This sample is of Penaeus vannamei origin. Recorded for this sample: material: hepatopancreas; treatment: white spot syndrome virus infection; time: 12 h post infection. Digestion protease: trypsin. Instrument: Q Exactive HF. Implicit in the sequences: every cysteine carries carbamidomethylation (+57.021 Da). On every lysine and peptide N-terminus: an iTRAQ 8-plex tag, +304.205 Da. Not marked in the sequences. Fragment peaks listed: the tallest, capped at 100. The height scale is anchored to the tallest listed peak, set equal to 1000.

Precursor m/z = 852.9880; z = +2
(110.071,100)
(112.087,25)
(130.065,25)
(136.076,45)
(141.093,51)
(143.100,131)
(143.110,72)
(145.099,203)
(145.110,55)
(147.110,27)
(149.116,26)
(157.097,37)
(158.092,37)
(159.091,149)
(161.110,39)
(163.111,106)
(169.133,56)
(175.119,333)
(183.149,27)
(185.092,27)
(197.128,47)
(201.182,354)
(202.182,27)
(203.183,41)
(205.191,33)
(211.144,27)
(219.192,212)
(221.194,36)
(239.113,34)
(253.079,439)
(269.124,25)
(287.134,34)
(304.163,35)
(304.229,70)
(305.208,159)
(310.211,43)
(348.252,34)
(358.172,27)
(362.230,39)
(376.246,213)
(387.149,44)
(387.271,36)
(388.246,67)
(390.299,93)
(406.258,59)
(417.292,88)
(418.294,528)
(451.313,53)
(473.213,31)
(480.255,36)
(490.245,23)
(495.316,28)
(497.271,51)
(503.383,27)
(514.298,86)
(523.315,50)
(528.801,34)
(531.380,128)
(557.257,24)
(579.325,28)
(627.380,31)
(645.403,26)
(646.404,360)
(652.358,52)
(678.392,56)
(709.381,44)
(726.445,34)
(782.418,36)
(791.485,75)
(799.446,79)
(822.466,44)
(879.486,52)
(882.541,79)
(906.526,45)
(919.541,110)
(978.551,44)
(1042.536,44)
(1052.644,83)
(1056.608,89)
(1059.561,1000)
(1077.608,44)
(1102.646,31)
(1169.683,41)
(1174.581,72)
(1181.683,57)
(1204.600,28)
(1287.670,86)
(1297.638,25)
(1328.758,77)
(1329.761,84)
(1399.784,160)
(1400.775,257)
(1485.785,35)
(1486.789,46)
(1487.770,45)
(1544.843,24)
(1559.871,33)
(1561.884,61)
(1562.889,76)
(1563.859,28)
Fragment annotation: 112.09 = Imm-R-NH3 | 136.08 = Imm-Y | 158.09 = y1-NH3 | 159.09 = Imm-W | 175.12 = y1 | 287.13 = y2-NH3 | 304.16 = y2 | 310.21 = int. PVL | 390.30 = a1 | 418.29 = b1 | 473.21 = y3-NH3 | 490.25 = y3 | 503.38 = a2 | 531.38 = b2 | 646.40 = b3 | 782.42 = y6-NH3 | 799.45 = y6 | 906.53 = b5 | 1042.54 = y8-NH3 | 1059.56 = y8 | 1102.65 = b7 | 1174.58 = y9 | 1287.67 = y10
Best hit: LIDPYPVLWER (99%)
Modifications: only the fixed ones | Chemical formula: C75[13C]7H125N18[15N]O20 | Theoretical neutral mass: 1703.9553 Da | Explained intensity: 38% | Backbone bonds with an ion: 8 of 10 | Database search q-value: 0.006 | Measured neutral mass: 1703.961 Da | Residues the ladder does not order: P4-Y5, P6-V7